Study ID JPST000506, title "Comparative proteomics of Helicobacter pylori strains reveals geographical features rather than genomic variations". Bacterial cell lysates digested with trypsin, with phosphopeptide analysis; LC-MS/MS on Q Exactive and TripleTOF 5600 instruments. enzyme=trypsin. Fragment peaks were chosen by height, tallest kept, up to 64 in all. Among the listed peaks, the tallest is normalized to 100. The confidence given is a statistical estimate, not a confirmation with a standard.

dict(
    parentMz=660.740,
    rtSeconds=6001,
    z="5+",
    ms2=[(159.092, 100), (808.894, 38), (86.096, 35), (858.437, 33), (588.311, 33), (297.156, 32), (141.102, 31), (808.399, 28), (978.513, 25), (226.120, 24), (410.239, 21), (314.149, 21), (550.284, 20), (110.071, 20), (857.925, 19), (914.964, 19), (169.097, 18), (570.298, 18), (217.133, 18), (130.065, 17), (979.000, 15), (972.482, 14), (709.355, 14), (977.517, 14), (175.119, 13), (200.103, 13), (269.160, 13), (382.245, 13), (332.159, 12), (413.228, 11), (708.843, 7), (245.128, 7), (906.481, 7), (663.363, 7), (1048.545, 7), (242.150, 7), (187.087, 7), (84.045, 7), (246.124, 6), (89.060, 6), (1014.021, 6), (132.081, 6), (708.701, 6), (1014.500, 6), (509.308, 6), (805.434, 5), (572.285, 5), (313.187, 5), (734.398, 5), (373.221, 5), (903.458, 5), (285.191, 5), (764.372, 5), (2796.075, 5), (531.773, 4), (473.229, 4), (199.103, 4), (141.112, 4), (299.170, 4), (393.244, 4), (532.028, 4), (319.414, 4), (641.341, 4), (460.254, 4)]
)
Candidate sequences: {"(+144.10)-DLSQAPFSWPAGALVAQAC(+57.02)HAATAALHTHR": 0.99}
Formula: C143[13C]3H223N44[15N]O41S | Cleavages seen: 19 of 29 | Stretches of unproven order: D1-L2, A5-F7, S8-W9, G12-L14, A16-Q17, A18-H20, T28-H29
Annotation: immonium Q-17 = 84.045; immonium L/I = 86.096; immonium H = 110.071; int AP-28 = 141.102; immonium W = 159.092; int AP = 169.097; y1 = 175.119; int QA = 200.103; int PF-28 = 217.133; int PAG = 226.120; int GAL = 242.150; int PF = 245.128; int QAP = 297.156; int VAQ = 299.170; int AGAL = 313.187; int PFS-18 = 314.149; int PFS = 332.159; b2 = 373.221; int PAGAL = 410.239; y3 = 413.228; b3 = 460.254; int PAGALV = 509.308; y4 = 550.284; b4-18 = 570.298; y16^3+ = 572.285; b4 = 588.311; b5-18 = 641.341; y5 = 663.363; y21^3+ = 708.701; y13^2+ = 708.843; y6 = 734.398; y14-17^2+ = 764.372; y7 = 805.434; y15^2+ = 808.399; y15^2+ M+1 = 808.894; y16^2+ = 857.925; b7 = 903.458; y8 = 906.481; b8-18 = 972.482; y9 = 977.517; y19^2+ = 978.513; y20^2+ = 1014.021; y10 = 1048.545